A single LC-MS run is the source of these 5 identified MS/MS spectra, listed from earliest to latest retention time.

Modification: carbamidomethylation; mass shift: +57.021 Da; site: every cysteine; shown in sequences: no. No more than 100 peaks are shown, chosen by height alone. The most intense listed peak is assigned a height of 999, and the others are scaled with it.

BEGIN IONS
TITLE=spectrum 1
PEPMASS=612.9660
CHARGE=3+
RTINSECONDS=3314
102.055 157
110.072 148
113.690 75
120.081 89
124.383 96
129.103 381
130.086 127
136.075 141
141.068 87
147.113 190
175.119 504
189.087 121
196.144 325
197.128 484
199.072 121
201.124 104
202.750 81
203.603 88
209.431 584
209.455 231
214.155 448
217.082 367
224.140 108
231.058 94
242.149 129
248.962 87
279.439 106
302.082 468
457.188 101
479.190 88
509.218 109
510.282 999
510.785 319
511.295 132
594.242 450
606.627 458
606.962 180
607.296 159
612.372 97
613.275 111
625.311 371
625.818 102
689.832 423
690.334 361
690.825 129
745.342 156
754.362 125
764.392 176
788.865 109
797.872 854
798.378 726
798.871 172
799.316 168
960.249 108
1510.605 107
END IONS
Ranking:
#1 QLSEEDDVRPTLYDR as its M+1 isotope - 0.99
Neutral mass: 1835.876 Da (M+1 peak)
Peak assignments: 175.119 [y1] | 764.392 [y6] | 510.282 [y8^2+] | 625.311 [y10^2+] | 689.832 [y11^2+] | 754.362 [y12^2+] | 797.872 [y13^2+] | 242.149 [b2] | 745.342 [y12-18^2+] | 788.865 [y13-18^2+] | 224.140 [b2-18] | 799.316 [b7-18] | 214.155 [a2] | 606.627 [precursor-18^3+] | 189.087 [internal-SE-28] | 199.072 [internal-SE-18] | 201.124 [internal-LS] | 217.082 [internal-SE] | 102.055 [E immonium] | 136.075 [Y immonium] | 510.785 [y8^2+ M+1] | 606.962 [precursor-18^3+ M+1] | 607.296 [precursor-18^3+ M+2] | 625.818 [y10^2+ M+1] | 690.334 [y11^2+ M+1] | 798.378 [y13^2+ M+1]

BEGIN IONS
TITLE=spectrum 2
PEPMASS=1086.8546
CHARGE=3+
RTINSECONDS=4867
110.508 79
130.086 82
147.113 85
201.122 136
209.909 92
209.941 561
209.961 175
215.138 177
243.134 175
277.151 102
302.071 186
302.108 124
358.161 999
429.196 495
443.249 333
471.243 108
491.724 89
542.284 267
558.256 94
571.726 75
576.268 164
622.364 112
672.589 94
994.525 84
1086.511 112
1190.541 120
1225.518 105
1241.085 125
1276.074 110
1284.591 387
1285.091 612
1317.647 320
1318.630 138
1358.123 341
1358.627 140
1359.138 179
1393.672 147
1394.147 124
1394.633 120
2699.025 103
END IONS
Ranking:
#1 IEDIAFSTANQQFEREPDGDGGSAVQLYAK as its M+2 isotope - 0.90
Neutral mass: 3257.542 Da (M+2 peak)
Peak assignments: 147.113 [y1] | 622.364 [y5] | 1190.541 [y22^2+] | 1241.085 [y23^2+] | 1284.591 [y24^2+] | 1358.123 [y25^2+] | 1393.672 [y26^2+] | 243.134 [b2] | 358.161 [b3] | 471.243 [b4] | 542.284 [b5] | 1318.630 [b12] | 130.086 [y1-17] | 201.122 [y2-17] | 1276.074 [y24-17^2+] | 215.138 [a2] | 443.249 [a4] | 429.196 [internal-EDIA] | 1285.091 [y24^2+ M+1] | 1358.627 [y25^2+ M+1] | 1359.138 [y25^2+ M+2]

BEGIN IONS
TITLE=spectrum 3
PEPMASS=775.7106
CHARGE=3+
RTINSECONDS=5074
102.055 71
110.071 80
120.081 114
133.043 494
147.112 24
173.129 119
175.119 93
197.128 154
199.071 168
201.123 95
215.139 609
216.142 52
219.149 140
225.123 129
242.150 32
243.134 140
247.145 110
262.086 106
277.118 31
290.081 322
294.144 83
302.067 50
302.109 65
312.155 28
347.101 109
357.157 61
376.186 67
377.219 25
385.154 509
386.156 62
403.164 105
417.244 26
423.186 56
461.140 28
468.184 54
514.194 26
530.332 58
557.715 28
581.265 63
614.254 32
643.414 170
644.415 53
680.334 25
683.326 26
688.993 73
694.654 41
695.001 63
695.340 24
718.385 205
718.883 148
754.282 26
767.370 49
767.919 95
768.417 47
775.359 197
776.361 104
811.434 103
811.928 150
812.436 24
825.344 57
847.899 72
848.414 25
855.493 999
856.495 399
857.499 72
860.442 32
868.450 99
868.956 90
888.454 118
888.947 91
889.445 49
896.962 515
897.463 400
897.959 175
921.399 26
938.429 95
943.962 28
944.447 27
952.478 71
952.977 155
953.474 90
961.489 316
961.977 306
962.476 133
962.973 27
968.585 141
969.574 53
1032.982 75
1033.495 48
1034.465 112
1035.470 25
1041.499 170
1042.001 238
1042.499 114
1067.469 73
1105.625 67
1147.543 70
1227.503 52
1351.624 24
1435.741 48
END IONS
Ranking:
#1 ELCEGNSVSENHIPDILLER as its M+1 isotope - 0.99
Neutral mass: 2324.110 Da (M+1 peak)
Peak assignments: 175.119 [y1] | 417.244 [y3] | 530.332 [y4] | 643.414 [y5] | 855.493 [y7] | 968.585 [y8] | 1105.625 [y9] | 1435.741 [y12] | 718.385 [y12^2+] | 767.919 [y13^2+] | 811.434 [y14^2+] | 868.450 [y15^2+] | 896.962 [y16^2+] | 961.489 [y17^2+] | 1041.499 [y18^2+] | 243.134 [b2] | 403.164 [b3] | 888.454 [y16-17^2+] | 952.478 [y17-18^2+] | 952.977 [y17-17^2+] | 1032.982 [y18-17^2+] | 225.123 [b2-18] | 385.154 [b3-18] | 514.194 [b4-18] | 102.055 [a1] | 215.139 [a2] | 262.086 [internal-CE-28] | 290.081 [internal-CE] | 347.101 [internal-CEG] | 468.184 [internal-SENH] | 110.071 [H immonium] | 133.043 [C(cam) immonium] | 216.142 [a2 M+1] | 386.156 [b3-18 M+1] | 644.415 [y5 M+1] | 718.883 [y12^2+ M+1] | 768.417 [y13^2+ M+1] | 856.495 [y7 M+1] | 857.499 [y7 M+2] | 868.956 [y15^2+ M+1] | 897.463 [y16^2+ M+1] | 897.959 [y16^2+ M+2] | 953.474 [y17-17^2+ M+1] | 1042.001 [y18^2+ M+1] | 1042.499 [y18^2+ M+2]

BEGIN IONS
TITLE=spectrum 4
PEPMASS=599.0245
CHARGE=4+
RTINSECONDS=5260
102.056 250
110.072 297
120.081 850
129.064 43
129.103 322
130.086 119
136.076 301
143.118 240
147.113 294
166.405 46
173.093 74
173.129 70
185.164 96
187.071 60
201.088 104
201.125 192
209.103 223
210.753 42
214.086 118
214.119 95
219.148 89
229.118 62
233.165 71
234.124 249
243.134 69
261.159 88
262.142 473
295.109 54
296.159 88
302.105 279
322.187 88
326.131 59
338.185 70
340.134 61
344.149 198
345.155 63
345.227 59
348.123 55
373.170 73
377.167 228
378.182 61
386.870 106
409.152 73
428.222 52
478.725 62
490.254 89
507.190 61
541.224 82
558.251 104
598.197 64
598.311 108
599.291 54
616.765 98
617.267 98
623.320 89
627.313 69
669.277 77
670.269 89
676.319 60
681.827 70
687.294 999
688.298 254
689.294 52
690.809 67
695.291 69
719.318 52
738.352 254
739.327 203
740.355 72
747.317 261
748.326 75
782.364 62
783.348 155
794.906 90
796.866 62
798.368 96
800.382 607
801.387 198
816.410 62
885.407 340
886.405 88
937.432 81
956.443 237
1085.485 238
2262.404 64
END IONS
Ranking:
#1 KDEANELVNFM(+15.99)EASGNHLDDK as its M+1 isotope - 0.99
Neutral mass: 2392.069 Da (M+1 peak)
Peak assignments: 147.113 [y1] | 262.142 [y2] | 377.167 [y3] | 490.254 [y4] | 627.313 [y5] | 798.368 [y7] | 885.407 [y8] | 956.443 [y9] | 478.725 [y9^2+] | 1085.485 [y10] | 616.765 [y11^2+] | 747.317 [y13^2+] | 796.866 [y14^2+] | 373.170 [b3] | 558.251 [b5] | 687.294 [b6] | 344.149 [b6^2+] | 800.382 [b7] | 129.103 [y1-18] | 130.086 [y1-17] | 541.224 [b5-17] | 669.277 [b6-18] | 670.269 [b6-17] | 782.364 [b7-18] | 783.348 [b7-17] | 173.093 [internal-EA-28] | 201.088 [internal-EA] | 201.125 [internal-LD-28] | 214.119 [internal-VN] | 229.118 [internal-LD] | 243.134 [internal-EL] | 295.109 [internal-FM(+15.99)] | 348.123 [internal-M(+15.99)EA] | 409.152 [internal-NFM(+15.99)] | 102.056 [E immonium] | 110.072 [H immonium] | 120.081 [F immonium] | 617.267 [y11^2+ M+1] | 688.298 [b6 M+1] | 801.387 [b7 M+1] | 886.405 [y8 M+1]

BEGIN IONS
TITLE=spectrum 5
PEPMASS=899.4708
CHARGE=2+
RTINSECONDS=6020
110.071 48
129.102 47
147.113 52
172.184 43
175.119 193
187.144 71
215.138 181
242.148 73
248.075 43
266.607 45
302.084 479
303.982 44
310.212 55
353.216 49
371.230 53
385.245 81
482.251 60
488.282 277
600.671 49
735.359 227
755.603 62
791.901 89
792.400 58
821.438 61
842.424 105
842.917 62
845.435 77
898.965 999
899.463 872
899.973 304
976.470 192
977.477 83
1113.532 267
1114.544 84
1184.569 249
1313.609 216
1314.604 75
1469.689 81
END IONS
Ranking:
#1 ITIGVEAHMLEDALER as its M+1 isotope - 0.99
Neutral mass: 1796.927 Da (M+1 peak)
Peak assignments: 175.119 [y1] | 488.282 [y4] | 845.435 [y7] | 976.470 [y8] | 1113.532 [y9] | 1184.569 [y10] | 1313.609 [y11] | 1469.689 [y13] | 735.359 [y13^2+] | 791.901 [y14^2+] | 842.424 [y15^2+] | 215.138 [b2] | 385.245 [b4] | 821.438 [b8] | 310.212 [b3-18] | 187.144 [a2] | 898.965 [precursor^2+] | 371.230 [internal-TIGV] | 110.071 [H immonium] | 792.400 [y14^2+ M+1] | 899.463 [precursor^2+ M+1] | 899.973 [precursor^2+ M+2] | 977.477 [y8 M+1] | 1114.544 [y9 M+1] | 1314.604 [y11 M+1]

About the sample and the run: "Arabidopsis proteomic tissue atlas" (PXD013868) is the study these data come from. The sample originates from Arabidopsis thaliana. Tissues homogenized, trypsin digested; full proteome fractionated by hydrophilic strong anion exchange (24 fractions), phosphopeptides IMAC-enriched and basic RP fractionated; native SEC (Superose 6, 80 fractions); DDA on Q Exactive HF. Enzyme used for proteolysis: trypsin. The instrument in this experiment was Q Exactive HF; ions were fragmented by HCD.